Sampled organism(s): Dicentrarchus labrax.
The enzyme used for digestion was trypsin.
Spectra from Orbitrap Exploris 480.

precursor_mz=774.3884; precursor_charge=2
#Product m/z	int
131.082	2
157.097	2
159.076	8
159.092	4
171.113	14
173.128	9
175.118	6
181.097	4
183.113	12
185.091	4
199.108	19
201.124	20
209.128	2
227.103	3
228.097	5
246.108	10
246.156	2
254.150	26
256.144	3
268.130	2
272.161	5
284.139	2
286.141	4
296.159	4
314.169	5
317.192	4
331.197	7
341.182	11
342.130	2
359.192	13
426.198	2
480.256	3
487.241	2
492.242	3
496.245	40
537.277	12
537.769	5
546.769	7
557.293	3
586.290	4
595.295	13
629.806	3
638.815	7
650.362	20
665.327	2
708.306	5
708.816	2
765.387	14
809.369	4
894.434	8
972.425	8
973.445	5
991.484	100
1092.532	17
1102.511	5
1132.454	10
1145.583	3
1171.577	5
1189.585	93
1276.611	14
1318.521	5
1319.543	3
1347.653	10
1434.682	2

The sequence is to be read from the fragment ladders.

The uncharged mass of the precursor at m/z 774.3884 (2+) is 1546.762 Da.

From the C-terminus, the y series, with water plus one proton (19.018) as its origin:
y1 175.118: +156.100 = R
y2 246.156: +71.038 = A
y3 317.192: +71.036 = A
y4 480.256: +163.064 = Y
y5 537.277: +57.021 = G
y6 650.362: +113.085 = L/I
y7 765.387: +115.025 = D
y8 894.434: +129.047 = E
y9 991.484: +97.050 = P
y10 1092.532: +101.048 = T
y11 1189.585: +97.053 = P
y12 1276.611: +87.026 = S
y13 1347.653: +71.042 = A
y14 1434.682: +87.029 = S
Delta (MH+ - last y): 113.09 = L/I

Stepping through the b ions from the N-terminus, beginning from a proton (1.007):
b2 201.124: +200.117 = a gap, perhaps L/I + S, or T + V
b3 272.161: +71.037 = A
b4 359.192: +87.031 = S
b6 557.293: +198.101 = a gap, perhaps P + T

Matched to LSASPTPEDLGYAAR, 1546.763 Da calc. Caveat: nothing in these steps tells L from I.

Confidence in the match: 0.99
Assigned peaks:
175.118: y(1)+
246.156: y(2)+
317.192: y(3)+
480.256: y(4)+
537.277: y(5)+
650.362: y(6)+
765.387: y(7)+
894.434: y(8)+
991.484: y(9)+
496.245: y(9)++
1092.532: y(10)+
546.769: y(10)++
1189.585: y(11)+
595.295: y(11)++
1276.611: y(12)+
638.815: y(12)++
1347.653: y(13)+
1434.682: y(14)+
201.124: b(2)+
272.161: b(3)+
359.192: b(4)+
557.293: b(6)+
487.241: y(9)-H2O++
537.769: y(10)-H2O++
1171.577: y(11)-H2O+
586.290: y(11)-H2O++
629.806: y(12)-H2O++
665.327: y(13)-H2O++
183.113: b(2)-H2O+
254.150: b(3)-H2O+
341.182: b(4)-H2O+
173.128: a(2)+
331.197: a(4)+
131.082: int(SA-CO)
157.097: int(SP-CO)
159.076: int(SA)
171.113: int(LG)
181.097: int(PT-H2O)
185.091: int(SP)
199.108: int(PT)
227.103: int(PE)
228.097: int(SAS-H2O)
246.108: int(SAS)
268.130: int(SPT-H2O)
286.141: int(SPT)
296.159: int(PTP)
342.130: int(PED)